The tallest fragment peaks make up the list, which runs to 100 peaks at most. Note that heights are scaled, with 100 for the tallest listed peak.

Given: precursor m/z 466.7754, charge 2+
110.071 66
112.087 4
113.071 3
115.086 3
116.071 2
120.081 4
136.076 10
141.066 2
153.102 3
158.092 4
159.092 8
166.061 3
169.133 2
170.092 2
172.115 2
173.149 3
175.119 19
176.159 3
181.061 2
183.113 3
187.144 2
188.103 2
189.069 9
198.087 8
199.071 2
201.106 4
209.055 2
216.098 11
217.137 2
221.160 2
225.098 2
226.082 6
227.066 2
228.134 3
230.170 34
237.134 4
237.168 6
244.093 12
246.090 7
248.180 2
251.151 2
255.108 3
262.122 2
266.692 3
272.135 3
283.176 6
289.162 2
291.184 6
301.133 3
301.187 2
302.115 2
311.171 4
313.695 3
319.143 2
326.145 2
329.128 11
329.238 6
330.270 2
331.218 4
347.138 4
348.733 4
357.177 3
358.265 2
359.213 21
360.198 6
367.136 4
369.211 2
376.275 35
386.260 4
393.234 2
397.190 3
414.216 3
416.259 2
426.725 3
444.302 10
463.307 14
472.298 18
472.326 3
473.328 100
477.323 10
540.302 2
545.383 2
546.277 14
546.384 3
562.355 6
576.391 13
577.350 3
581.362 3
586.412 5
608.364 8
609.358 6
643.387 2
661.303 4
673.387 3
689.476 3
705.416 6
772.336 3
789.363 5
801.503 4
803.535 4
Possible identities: {"MGGTLPK[+229.1629]": "98%"}
PTMs: a TMT 6/10/11-plex tag on K7
Formula: C38[13C]4H74N9[15N]O11S
Calculated monoisotopic mass: 931.5364 Da
Precursor error: -0.1 ppm
Matched intensity: 34%
Protein match: Glycine N-acyltransferase-like protein Keg1 (Keg1, Q9DCY0)
Position in protein: 229-235
Organism: Mus musculus
Measured neutral mass: 931.536 Da
Interpreted peaks: 189.07 b2; 198.09 GGT-H2O internal; 216.10 GGT internal; 230.17 cleaved tag; 246.09 b3; 319.14 a4; 329.13 b4-H2O; 347.14 b4; 358.27 y1-H2O; 369.21 GTLP internal; 376.28 y1; 473.33 y2; 586.41 y3; 801.50 y6

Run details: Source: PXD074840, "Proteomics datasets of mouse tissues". Sample organism: Mus musculus. Conditions of this sample: strain: C57BL/6N; sex: male and female mixed in TMT set. The peptides result from digestion with trypsin. Acquisition details: instrument Orbitrap Exploris 240, fragmentation HCD.